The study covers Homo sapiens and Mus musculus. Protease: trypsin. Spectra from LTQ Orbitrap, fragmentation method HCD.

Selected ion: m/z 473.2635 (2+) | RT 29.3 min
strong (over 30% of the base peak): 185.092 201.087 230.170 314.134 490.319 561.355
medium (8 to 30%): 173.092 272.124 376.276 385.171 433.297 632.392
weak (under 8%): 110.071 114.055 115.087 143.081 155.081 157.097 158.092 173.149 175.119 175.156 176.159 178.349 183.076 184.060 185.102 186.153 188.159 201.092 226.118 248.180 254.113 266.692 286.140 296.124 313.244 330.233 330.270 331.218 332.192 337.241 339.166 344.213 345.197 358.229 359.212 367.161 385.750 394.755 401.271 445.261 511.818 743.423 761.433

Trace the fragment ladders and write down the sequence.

For the precursor at m/z 473.2635 in charge state 2+, the neutral mass is 944.512 Da.

Series: y; read from: C-terminus; start: water plus a proton (19.018):
y1 376.276: +357.258 = K(+229.16)
y2 433.297: +57.021 = G
y3 490.319: +57.022 = G
y4 561.355: +71.036 = A
y5 632.392: +71.037 = A
y6 761.433: +129.041 = E
From the last y ion to the intact peptide (MH+): 184.09 = a gap (could be P + S, in either order)

b series from the N-terminal end, starting value H+ (1.007):
b1 114.055: +113.048 = A with the terminal +42.01
b2 185.092: +71.037 = A
b3 314.134: +129.042 = E
b4 385.171: +71.037 = A

Record: peptide [+42.0106]-AAEAAGGK[+229.1629], matched; mass 944.513 Da, calculated.

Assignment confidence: confident
Annotation: 490.32: y3, 201.09: int AE, 185.09: b2, 314.13: b3, 561.36: y4, 230.17: intact tag, 632.39: y5, 433.30: y2, 376.28: y1, 385.17: b4, 173.09: int AE-CO, 272.12: int AEA, 286.14: a3, 115.09: int AA-CO, 114.06: b1, 143.08: int AA, 183.08: int AE-H2O, 254.11: int AEA-H2O, 157.10: a2, 743.42: y6-H2O, 761.43: y6, 367.16: b4-H2O, 296.12: b3-H2O